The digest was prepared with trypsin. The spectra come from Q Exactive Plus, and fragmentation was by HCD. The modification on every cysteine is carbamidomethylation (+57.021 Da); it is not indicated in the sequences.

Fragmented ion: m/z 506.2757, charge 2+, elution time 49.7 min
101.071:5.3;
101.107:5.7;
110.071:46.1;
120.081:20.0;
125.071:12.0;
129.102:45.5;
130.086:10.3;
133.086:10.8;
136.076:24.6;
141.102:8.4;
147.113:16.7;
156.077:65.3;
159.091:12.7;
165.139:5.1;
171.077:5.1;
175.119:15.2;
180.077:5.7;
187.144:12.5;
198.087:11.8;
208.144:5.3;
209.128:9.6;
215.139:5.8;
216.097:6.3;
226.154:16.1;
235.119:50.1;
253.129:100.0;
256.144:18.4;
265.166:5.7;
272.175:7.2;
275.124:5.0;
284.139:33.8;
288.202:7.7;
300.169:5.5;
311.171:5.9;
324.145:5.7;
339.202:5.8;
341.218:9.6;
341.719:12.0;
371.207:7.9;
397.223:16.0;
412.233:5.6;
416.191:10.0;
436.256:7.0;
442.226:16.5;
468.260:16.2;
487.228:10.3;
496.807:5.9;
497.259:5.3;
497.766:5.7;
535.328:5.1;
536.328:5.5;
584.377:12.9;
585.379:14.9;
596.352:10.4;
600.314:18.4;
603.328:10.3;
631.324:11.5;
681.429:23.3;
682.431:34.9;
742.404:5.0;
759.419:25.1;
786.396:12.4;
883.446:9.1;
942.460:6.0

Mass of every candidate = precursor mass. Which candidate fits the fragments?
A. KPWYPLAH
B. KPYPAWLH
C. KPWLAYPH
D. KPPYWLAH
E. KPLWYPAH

Choice C, KPWLAYPH. The counts of b and y ions that match are 7 for A, 5 for B, 12 for C, 5 for D and 6 for E.

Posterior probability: 99%
Peaks accounted for: 101.107 a1, 110.071 immonium H, 136.076 immonium Y, 156.077 y1, 159.091 immonium W, 208.144 b2-H2O, 209.128 b2-NH3, 226.154 b2, 235.119 y2-H2O, 253.129 y2, 256.144 PW-CO internal, 272.175 WL-CO internal, 284.139 PW internal, 300.169 WL internal, 371.207 b6-H2O²⁺, 397.223 PWL internal, 412.233 b3, 416.191 y3, 442.226 y7²⁺, 468.260 PWLA internal, 487.228 y4, 596.352 b5, 600.314 y5, 631.324 PWLAY internal, 759.419 b6, 786.396 y6, 883.446 y7